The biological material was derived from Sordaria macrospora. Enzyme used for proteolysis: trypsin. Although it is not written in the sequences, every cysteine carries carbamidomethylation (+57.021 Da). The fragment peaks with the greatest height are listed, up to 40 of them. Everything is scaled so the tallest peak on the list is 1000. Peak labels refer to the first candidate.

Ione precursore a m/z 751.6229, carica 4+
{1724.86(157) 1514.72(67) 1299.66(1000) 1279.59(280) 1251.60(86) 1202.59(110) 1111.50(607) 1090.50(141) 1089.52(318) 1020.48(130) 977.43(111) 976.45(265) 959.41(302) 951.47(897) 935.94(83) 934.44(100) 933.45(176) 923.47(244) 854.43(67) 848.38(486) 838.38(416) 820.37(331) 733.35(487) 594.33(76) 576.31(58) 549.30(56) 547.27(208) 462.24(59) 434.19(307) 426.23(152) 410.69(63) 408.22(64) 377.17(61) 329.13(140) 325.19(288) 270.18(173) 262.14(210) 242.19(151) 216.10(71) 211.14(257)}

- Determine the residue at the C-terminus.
  It is lysine (K).

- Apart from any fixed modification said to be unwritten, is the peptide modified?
  Negative.

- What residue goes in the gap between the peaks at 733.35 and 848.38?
  A gap of 115.03 fits aspartate (D), residue mass 115.03.

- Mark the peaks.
  y2: 262.14
y3: 377.17
y4: 434.19
y5: 547.27
y6: 733.35
y7: 848.38
y8: 976.45
y9: 1089.52
y10: 1202.59
y11: 1299.66
y13: 1514.72
y15: 1724.86
b7: 838.38
b8: 951.47
b9: 1111.50
b11: 1279.59
y8-NH3: 959.41
y15-NH3++: 854.43
b7-H2O: 820.37
b7-H2O++: 410.69
b8-H2O: 933.45
b8-NH3: 934.44
a8: 923.47
a11: 1251.60
int NT: 216.10
int PLN: 325.19
int CPA: 329.13
int PLNT: 426.23
int PAPLNT: 594.33

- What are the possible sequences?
  EGFRFNSLCPAPLNTPLLQDWLGDDK (near certain, 99%)

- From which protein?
  Uncharacterized protein (SMACR_05988, A0A8S8ZXA1), residues 184 to 209.

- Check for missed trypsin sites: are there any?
  1 missed: after R4.

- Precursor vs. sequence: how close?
  Against the calculated m/z of 751.6222, the error is +0.9 ppm.